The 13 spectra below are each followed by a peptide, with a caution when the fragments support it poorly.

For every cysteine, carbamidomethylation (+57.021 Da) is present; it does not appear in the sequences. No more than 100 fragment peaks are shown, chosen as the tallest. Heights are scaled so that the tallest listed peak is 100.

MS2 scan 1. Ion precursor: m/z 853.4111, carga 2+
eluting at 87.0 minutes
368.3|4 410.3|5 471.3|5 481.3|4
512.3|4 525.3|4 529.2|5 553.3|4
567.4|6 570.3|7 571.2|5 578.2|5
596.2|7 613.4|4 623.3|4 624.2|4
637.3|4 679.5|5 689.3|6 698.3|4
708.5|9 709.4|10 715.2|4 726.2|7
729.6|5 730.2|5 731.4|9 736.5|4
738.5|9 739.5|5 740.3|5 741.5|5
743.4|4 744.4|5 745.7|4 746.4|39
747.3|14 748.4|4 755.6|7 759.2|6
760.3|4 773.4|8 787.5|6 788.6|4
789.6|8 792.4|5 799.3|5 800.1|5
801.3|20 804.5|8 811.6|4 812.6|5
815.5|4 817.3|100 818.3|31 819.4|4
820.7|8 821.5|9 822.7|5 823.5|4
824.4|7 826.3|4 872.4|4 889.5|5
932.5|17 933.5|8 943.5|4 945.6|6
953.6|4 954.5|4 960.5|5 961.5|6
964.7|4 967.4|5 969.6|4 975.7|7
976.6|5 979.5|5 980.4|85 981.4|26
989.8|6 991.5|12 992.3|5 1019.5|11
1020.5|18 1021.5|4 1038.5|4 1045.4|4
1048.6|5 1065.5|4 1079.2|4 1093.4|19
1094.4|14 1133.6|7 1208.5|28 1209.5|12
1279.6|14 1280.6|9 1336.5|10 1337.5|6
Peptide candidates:
#1 AALNGADIYAGCCTLK[Label:13C(6)15N(2)]	high
From protein: Heterogeneous nuclear ribonucleoprotein L-like (HNRNPLL, Q8WVV9)
Interpreted peaks: 410.3: b5-NH3 | 481.3: b6-NH3 | 529.2: y4 | 596.2: b7-NH3 | 613.4: b7 | 689.3: y5 | 708.5: b8-H2O | 709.4: b8-NH3 | 726.2: b8 | 746.4: y6 | 747.3: y6 isotope | 799.3: y7-H2O | 817.3: y7 | 818.3: y7 isotope | 872.4: b9-NH3 | 889.5: b9 | 932.5: a10 | 943.5: b10-NH3 | 960.5: b10 | 980.4: y8 | 981.4: y8 isotope | 1093.4: y9 | 1094.4: y9 isotope | 1208.5: y10 | 1209.5: y10 isotope | 1279.6: y11 | 1280.6: y11 isotope | 1336.5: y12

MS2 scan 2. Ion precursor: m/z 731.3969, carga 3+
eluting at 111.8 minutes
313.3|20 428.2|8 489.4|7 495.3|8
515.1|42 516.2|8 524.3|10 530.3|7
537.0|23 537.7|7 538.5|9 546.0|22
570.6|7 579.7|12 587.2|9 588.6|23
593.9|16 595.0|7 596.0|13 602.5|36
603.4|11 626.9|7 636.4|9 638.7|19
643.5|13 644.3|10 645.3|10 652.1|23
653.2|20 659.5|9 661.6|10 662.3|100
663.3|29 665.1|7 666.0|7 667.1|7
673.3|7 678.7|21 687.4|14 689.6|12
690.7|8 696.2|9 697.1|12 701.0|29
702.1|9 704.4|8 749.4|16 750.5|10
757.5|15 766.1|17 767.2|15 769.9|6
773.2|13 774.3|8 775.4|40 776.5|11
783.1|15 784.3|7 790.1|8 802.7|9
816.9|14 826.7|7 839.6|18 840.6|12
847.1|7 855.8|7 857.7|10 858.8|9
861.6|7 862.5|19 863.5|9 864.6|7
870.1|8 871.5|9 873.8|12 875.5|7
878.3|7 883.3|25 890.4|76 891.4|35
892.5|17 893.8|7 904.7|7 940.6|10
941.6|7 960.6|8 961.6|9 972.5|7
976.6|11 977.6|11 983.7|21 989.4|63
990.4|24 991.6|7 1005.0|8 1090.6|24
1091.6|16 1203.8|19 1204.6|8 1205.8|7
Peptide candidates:
#1 IIASHQVLNGGIVDIFSDQR[Label:13C(6)15N(4)]	high
From protein: Microtubule-actin cross-linking factor 1, isoforms 1/2/3/4/5 (MACF1, Q9UPN3)
Interpreted peaks: 313.3: y2 | 428.2: y3 | 495.3: y8²⁺ | 515.1: y4 | 516.2: y4 isotope | 546.0: b11²⁺ | 602.5: b12²⁺ | 652.1: b13²⁺ | 662.3: y5 | 663.3: y5 isotope | 749.4: b7 | 750.5: b7 isotope | 766.1: b15²⁺ | 775.4: y6 | 776.5: y6 isotope | 839.6: b16²⁺ | 862.5: b8 | 863.5: b8 isotope | 883.3: b17²⁺ | 890.4: y7 | 891.4: y7 isotope | 904.7: y16²⁺ | 940.6: b18²⁺ | 972.5: y8-NH3 | 976.6: b9 | 983.7: y18²⁺ | 989.4: y8 | 990.4: y8 isotope | 1090.6: b11 | 1091.6: b11 isotope | 1203.8: b12 | 1204.6: b12 isotope

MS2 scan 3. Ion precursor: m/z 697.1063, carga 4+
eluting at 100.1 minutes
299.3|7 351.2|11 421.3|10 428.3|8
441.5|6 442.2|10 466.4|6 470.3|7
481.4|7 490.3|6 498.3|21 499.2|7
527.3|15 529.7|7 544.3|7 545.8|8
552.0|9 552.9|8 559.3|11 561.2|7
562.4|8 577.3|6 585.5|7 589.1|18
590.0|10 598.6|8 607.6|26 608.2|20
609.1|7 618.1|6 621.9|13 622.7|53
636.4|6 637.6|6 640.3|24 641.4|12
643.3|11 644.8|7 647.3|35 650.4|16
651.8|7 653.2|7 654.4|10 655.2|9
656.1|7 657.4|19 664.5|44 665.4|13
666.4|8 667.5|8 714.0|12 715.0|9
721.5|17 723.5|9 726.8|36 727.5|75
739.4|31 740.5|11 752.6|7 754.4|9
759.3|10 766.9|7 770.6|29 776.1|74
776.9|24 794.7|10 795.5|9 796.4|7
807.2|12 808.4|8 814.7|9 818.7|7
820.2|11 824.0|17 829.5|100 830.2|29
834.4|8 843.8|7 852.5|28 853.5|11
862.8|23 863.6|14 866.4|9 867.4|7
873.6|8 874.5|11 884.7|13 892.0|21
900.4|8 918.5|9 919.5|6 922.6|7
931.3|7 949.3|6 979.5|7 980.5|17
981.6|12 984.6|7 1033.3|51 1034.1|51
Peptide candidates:
#1 EAVCFIPGEGHTLQEHQIVLVEGGR[Label:13C(6)15N(4)]	high
From protein: Small ribosomal subunit protein uS12m (MRPS12, O15235)
Interpreted peaks: 299.3: y3 | 428.3: y4 | 527.3: y5 | 559.3: y10²⁺ | 640.3: y6 | 641.4: y6 isotope | 739.4: y7 | 740.5: y7 isotope | 776.1: y21³⁺ | 829.5: y22³⁺ | 852.5: y8 | 853.5: y8 isotope | 892.0: y16²⁺ | 980.5: y9 | 981.6: y9 isotope | 1033.3: y19²⁺

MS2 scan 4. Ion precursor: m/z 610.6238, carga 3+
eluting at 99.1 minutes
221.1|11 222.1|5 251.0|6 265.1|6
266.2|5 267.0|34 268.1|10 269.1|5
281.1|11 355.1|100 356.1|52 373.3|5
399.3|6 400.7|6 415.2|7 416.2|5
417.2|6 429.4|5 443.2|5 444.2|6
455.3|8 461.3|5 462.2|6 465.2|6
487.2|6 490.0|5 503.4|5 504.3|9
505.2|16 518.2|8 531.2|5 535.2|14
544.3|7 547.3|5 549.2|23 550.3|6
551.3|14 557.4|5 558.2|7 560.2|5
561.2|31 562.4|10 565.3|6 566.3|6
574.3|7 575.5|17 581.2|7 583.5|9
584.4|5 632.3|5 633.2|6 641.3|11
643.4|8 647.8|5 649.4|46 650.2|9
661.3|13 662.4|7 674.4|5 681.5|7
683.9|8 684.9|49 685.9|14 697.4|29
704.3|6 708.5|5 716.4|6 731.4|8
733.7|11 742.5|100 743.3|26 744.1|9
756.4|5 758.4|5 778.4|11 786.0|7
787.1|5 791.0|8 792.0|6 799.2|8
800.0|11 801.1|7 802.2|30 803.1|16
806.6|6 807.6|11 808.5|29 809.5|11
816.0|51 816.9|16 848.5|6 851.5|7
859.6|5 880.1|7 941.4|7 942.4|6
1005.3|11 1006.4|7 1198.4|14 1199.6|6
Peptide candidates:
#1 AGAFDAVPCYHWSVGGK[Label:13C(6)15N(2)]	high
From protein: Monofunctional C1-tetrahydrofolate synthase, mitochondrial (MTHFD1L, Q6UB35)
Interpreted peaks: 267.0: b6²⁺ | 444.2: b5-H2O | 455.3: y5 | 462.2: b5 | 505.2: a6 | 551.3: y9²⁺ | 632.3: b7 | 641.3: y6 | 649.4: y11²⁺ | 684.9: y12²⁺ | 742.5: y13²⁺ | 778.4: y7 | 816.0: y14²⁺ | 851.5: y15²⁺ | 880.1: y16²⁺ | 941.4: y8 | 1198.4: y10 | 1199.6: y10 isotope

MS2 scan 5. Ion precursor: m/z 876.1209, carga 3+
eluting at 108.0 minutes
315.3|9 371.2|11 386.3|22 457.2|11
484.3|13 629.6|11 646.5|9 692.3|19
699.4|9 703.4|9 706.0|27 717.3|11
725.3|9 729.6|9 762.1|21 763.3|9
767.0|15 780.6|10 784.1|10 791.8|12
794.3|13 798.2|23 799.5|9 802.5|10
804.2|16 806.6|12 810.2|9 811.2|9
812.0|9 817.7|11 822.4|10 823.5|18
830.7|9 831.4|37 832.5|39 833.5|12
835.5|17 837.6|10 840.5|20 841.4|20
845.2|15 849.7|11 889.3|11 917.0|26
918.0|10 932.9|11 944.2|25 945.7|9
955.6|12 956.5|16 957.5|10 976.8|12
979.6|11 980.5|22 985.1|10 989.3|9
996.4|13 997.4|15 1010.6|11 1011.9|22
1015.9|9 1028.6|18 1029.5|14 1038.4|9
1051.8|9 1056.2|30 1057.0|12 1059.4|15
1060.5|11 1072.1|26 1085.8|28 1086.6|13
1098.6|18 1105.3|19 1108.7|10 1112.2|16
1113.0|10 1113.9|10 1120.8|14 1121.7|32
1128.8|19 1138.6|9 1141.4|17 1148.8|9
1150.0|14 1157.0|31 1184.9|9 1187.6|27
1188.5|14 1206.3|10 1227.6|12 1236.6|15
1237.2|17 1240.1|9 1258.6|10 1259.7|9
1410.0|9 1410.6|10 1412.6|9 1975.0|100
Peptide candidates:
#1 SAVLISSK[Label:13C(6)15N(2)]PGCFIAGADINM[Oxidation]LAACK[Label:13C(6)15N(2)]	high
From protein: Trifunctional enzyme subunit alpha, mitochondrial (HADHA, P40939)
Interpreted peaks: 371.2: b4 | 386.3: y3 | 457.2: y4 | 484.3: b5 | 699.4: y6-H2O | 717.3: y6 | 794.3: b8 | 831.4: y7 | 917.0: y17²⁺ | 955.6: b19²⁺ | 985.1: y18²⁺ | 1028.6: y19²⁺ | 1059.4: y9 | 1060.5: y9 isotope | 1072.1: y20²⁺ | 1085.8: b21²⁺ | 1108.7: b11 | 1112.2: b22-H2O²⁺ | 1128.8: y21²⁺ | 1157.0: b23²⁺ | 1187.6: y11 | 1188.5: y11 isotope | 1236.6: b24²⁺ | 1258.6: y12 | 1259.7: y12 isotope

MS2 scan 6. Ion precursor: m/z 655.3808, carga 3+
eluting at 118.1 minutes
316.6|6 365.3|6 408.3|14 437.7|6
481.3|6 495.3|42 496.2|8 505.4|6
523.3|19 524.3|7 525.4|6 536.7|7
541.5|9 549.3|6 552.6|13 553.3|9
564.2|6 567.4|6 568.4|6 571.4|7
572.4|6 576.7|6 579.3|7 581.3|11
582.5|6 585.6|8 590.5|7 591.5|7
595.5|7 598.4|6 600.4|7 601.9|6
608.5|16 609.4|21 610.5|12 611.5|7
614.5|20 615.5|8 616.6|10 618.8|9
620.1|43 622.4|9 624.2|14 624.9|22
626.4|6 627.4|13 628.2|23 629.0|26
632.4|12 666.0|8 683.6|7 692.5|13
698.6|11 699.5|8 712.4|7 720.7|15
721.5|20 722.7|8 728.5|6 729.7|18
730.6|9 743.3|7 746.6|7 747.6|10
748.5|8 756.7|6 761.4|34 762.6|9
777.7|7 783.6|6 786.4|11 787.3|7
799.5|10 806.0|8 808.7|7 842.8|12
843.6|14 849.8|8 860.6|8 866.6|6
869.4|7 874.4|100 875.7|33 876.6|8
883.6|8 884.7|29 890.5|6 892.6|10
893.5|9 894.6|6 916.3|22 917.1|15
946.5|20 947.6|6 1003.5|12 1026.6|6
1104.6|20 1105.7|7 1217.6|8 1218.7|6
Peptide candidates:
#1 K[Label:2H(4)]M[Oxidation]LIQILTELEHSGIGR[Label:13C(6)]	high
From protein: Serine/threonine-protein kinase mTOR (MTOR, P42345)
Interpreted peaks: 408.3: y4 | 495.3: y5 | 496.2: y5 isotope | 609.4: y11²⁺ | 632.4: y6 | 666.0: y12²⁺ | 743.3: y7-H2O | 747.6: b6 | 761.4: y7 | 762.6: y7 isotope | 786.4: y14²⁺ | 860.6: b7 | 874.4: y8 | 892.6: b16²⁺ | 1003.5: y9 | 1104.6: y10 | 1105.7: y10 isotope | 1217.6: y11 | 1218.7: y11 isotope

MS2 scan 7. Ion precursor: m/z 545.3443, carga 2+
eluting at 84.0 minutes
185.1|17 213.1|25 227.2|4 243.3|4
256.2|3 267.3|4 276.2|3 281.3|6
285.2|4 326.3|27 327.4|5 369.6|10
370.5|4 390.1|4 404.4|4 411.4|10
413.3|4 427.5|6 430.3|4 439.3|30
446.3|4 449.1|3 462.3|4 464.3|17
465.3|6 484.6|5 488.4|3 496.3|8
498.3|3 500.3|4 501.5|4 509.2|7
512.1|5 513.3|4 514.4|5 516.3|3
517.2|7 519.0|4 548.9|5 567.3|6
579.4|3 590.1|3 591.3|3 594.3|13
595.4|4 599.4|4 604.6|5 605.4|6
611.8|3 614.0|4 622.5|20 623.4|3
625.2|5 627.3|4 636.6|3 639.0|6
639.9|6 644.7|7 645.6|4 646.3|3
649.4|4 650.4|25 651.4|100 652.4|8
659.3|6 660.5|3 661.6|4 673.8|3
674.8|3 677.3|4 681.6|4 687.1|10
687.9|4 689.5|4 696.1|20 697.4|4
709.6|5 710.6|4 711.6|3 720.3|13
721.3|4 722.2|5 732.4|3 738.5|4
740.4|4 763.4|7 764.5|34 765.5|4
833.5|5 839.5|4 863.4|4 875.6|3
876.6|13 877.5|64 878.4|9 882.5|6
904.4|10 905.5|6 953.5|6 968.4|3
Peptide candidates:
#1 LVLLGESAVGK[Label:2H(4)]	high
Interpreted peaks: 185.1: a2 | 213.1: b2 | 326.3: b3 or y7²⁺ | 411.4: a4 | 439.3: b4 | 496.3: b5 | 594.3: y6 | 595.4: y6 isotope | 651.4: y7 | 652.4: y7 isotope | 764.5: y8 | 877.5: y9 | 878.4: y9 isotope | 882.5: b9

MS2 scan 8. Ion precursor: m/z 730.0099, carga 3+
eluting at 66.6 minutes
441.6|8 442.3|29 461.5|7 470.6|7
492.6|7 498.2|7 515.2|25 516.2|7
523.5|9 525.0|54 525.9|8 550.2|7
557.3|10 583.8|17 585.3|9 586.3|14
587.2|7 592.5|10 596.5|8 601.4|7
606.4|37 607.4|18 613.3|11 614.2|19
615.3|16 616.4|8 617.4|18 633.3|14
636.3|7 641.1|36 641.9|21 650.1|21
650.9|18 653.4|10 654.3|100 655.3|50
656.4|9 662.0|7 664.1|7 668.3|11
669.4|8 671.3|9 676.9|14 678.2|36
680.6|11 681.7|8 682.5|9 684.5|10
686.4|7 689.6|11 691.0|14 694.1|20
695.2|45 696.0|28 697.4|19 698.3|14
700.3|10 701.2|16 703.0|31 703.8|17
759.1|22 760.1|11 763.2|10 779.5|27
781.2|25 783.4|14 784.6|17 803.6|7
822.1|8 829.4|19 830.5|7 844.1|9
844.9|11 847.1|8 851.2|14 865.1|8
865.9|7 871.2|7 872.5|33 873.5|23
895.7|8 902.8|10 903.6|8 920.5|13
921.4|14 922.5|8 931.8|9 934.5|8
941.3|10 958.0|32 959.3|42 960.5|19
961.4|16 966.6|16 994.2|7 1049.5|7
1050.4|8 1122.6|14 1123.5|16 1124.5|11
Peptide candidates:
#1 QQQM[Oxidation]VVAHQYSFAPDGEAR[Label:13C(6)15N(4)]	high
From protein: Tensin-3 (TNS3, Q68CZ2)
Interpreted peaks: 442.3: y4 | 515.2: b4-NH3 | 516.2: b4-NH3 isotope | 525.0: b9-H2O²⁺ | 557.3: y5 | 606.4: b10-H2O²⁺ | 613.3: b5-H2O | 636.3: y6-H2O | 654.3: y6 | 655.3: y6 isotope | 779.5: y14²⁺ | 872.5: y8 | 873.5: y8 isotope | 920.5: b8-H2O | 959.3: y9 | 960.5: y9 isotope | 966.6: y17²⁺ | 1122.6: y10

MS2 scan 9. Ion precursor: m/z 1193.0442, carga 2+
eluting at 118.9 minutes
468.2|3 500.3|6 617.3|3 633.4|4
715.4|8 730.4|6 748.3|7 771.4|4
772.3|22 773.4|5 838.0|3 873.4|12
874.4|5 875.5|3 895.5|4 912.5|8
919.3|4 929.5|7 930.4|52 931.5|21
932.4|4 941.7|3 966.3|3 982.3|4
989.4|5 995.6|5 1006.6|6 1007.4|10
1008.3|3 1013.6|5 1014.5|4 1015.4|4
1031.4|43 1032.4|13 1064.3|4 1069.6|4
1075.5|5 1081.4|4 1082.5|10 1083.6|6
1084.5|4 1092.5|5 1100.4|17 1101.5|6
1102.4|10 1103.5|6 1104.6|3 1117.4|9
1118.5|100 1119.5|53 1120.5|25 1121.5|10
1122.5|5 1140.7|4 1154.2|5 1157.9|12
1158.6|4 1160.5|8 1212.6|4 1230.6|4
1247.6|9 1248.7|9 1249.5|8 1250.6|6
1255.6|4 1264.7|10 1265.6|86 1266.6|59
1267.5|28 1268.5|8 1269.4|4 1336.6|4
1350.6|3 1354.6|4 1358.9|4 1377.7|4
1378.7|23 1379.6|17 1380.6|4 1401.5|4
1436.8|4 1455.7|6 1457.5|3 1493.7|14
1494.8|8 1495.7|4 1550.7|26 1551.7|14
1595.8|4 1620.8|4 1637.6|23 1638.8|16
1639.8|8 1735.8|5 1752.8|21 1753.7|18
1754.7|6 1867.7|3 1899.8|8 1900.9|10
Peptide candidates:
#1 GEADLFDSGDIFSTGTGSQSVER[Label:13C(6)15N(4)]	high
Interpreted peaks: 468.2: b5-H2O | 500.3: y4 | 715.4: y6 | 730.4: b7-H2O | 748.3: b7 | 772.3: y7 | 773.4: y7 isotope | 873.4: y8 | 930.4: y9 | 931.5: y9 isotope | 989.4: b10-H2O | 1007.4: b10 | 1008.3: b10 isotope | 1031.4: y10 | 1032.4: y10 isotope | 1092.5: a11 | 1100.4: y11-H2O or y21²⁺ | 1102.4: b11-H2O | 1103.5: b11-H2O isotope | 1118.5: y11 | 1119.5: y11 isotope | 1247.6: y12-H2O | 1248.7: y12-H2O isotope | 1265.6: y12 | 1266.6: y12 isotope | 1267.5: b12 | 1268.5: b12 isotope | 1336.6: b13-H2O | 1354.6: b13 | 1378.7: y13 | 1379.6: y13 isotope | 1455.7: b14 | 1493.7: y14 | 1494.8: y14 isotope | 1550.7: y15 | 1551.7: y15 isotope | 1595.8: b16-H2O | 1620.8: y16-NH3 | 1637.6: y16 | 1735.8: y17-NH3 | 1752.8: y17 | 1753.7: y17 isotope | 1867.7: b19-H2O | 1899.8: y18 | 1900.9: y18 isotope

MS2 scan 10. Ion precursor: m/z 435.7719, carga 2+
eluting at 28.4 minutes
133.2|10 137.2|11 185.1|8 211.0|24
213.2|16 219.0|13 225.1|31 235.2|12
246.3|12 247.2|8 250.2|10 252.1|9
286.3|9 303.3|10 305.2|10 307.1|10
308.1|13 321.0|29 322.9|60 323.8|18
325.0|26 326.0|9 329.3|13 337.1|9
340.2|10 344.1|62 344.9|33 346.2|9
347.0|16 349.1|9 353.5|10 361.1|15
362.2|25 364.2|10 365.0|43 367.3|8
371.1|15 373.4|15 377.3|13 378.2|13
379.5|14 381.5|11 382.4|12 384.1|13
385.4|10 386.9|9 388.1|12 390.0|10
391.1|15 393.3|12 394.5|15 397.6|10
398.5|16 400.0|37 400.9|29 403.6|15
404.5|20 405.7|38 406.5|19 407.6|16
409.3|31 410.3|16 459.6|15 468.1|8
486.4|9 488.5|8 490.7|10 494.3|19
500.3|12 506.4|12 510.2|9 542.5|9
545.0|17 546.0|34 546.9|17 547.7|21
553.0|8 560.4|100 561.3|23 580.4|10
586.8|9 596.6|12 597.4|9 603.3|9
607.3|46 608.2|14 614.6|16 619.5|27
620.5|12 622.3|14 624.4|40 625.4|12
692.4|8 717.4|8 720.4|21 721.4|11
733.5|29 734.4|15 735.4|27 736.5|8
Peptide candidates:
#1 HNLEIIK[Label:2H(4)]	medium
Interpreted peaks: 133.2: y1-H2O | 252.1: b2 | 377.3: y3 | 494.3: b4 | 506.4: y4 | 607.3: b5 | 608.2: b5 isotope | 619.5: y5 | 620.5: y5 isotope | 720.4: b6 | 721.4: b6 isotope | 733.5: y6 | 734.4: y6 isotope

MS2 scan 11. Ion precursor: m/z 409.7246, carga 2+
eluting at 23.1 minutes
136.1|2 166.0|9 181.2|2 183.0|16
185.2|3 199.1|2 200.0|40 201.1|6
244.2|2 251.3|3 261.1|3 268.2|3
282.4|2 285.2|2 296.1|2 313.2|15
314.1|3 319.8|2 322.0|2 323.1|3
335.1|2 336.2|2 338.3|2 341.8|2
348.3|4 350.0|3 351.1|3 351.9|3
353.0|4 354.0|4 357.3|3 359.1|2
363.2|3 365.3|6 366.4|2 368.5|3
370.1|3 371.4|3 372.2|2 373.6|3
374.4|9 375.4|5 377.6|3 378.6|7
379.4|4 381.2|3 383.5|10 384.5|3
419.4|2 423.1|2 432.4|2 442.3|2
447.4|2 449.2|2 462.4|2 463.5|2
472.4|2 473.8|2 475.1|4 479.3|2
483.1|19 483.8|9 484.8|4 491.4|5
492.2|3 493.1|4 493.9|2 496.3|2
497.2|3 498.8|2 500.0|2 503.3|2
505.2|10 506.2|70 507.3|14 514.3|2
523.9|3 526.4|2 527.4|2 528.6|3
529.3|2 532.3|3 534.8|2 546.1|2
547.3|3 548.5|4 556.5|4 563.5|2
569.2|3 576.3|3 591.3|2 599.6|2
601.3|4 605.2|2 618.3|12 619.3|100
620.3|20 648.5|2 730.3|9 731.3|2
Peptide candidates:
#1 AQITGYR[Label:13C(6)15N(4)]	fairly high
From protein: Fibronectin (FN1, P02751)
Interpreted peaks: 136.1: Imm-Y | 183.0: b2-NH3 | 185.2: y1 | 200.0: b2 | 285.2: a3 | 296.1: b3-NH3 | 313.2: b3 | 374.4: y6²⁺ | 506.2: y4 | 507.3: y4 isotope | 601.3: y5-H2O | 619.3: y5 | 620.3: y5 isotope | 730.3: y6-NH3 | 731.3: y6-NH3 isotope

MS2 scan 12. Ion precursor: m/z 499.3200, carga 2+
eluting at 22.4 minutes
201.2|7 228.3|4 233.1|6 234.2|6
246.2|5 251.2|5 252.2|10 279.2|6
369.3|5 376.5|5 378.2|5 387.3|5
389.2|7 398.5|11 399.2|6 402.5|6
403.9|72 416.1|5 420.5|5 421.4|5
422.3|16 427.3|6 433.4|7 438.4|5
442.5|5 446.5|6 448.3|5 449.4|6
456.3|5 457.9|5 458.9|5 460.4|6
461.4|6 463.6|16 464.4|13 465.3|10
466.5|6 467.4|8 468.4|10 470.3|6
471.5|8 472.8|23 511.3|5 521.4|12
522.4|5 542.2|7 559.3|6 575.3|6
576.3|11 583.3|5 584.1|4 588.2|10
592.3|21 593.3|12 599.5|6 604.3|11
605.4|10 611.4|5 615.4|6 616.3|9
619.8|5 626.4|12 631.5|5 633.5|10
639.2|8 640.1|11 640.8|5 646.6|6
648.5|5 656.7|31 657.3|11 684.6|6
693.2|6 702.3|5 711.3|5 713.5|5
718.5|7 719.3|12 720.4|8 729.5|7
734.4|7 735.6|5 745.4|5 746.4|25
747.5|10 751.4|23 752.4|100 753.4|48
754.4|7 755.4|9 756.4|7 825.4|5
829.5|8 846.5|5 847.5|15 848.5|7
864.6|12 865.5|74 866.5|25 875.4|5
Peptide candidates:
#1 K[Label:2H(4)]ICAVGITK[Label:2H(4)]	high
From protein: Exportin-2 (CSE1L, P55060)
Interpreted peaks: 246.2: b2 | 252.2: y2 | 378.2: a3 | 389.2: b3-NH3 | 422.3: y4 | 521.4: y5 | 522.4: y5 isotope | 559.3: b5-NH3 | 575.3: y6-NH3 | 576.3: b5 | 592.3: y6 | 615.4: b6-H2O | 616.3: b6-NH3 | 633.5: b6 | 729.5: b7-NH3 | 734.4: y7-H2O | 746.4: b7 | 747.5: b7 isotope | 752.4: y7 | 753.4: y7 isotope | 829.5: b8-H2O | 847.5: b8 | 865.5: y8 | 866.5: y8 isotope

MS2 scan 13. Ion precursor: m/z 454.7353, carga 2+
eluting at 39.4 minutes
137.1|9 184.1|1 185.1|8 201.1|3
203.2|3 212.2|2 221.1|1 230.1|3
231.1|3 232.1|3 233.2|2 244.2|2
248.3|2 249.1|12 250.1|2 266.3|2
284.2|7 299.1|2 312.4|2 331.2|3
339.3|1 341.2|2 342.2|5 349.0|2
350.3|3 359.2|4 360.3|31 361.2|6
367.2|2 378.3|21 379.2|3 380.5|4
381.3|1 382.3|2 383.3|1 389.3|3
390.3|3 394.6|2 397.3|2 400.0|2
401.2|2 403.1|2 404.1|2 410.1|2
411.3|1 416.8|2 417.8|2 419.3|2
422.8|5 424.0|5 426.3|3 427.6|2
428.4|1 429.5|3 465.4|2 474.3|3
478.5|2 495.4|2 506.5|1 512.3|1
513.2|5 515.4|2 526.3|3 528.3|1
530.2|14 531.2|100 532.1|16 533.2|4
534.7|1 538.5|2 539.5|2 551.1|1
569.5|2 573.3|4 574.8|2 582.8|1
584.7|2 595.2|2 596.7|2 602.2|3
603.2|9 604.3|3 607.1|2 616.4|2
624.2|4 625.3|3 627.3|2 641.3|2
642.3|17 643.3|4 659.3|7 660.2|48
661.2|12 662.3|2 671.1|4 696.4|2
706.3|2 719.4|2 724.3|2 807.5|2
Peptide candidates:
#1 ETQDGQVK[Label:2H(4)]	high
From protein: BCLAF1 and THRAP3 family member 3 (BCLAF3, A2AJT9)
Interpreted peaks: 203.2: a2 | 331.2: a3 | 341.2: b3-H2O | 342.2: b3-NH3 | 359.2: b3 | 360.3: y3-H2O | 378.3: y3 | 379.2: y3 isotope | 474.3: b4 | 513.2: b5-H2O | 531.2: b5 | 532.1: b5 isotope | 642.3: b6-NH3 | 643.3: b6-NH3 isotope | 659.3: b6

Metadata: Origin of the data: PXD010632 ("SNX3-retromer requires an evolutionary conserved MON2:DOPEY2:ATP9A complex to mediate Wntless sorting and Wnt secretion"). Source organism: Homo sapiens. Experimental condition: strain: RPE-1; material: cell lysate; extract: GFP nanotrap immunoprecipitation; silac channels: GFP (light), GFP-SNX3 (medium), GFP-SNX12 (heavy). Proteolysis: trypsin. Fragmentation by CID; spectra measured on LTQ Orbitrap Velos. Fragments were measured at unit resolution, so match them within 0.5 m/z.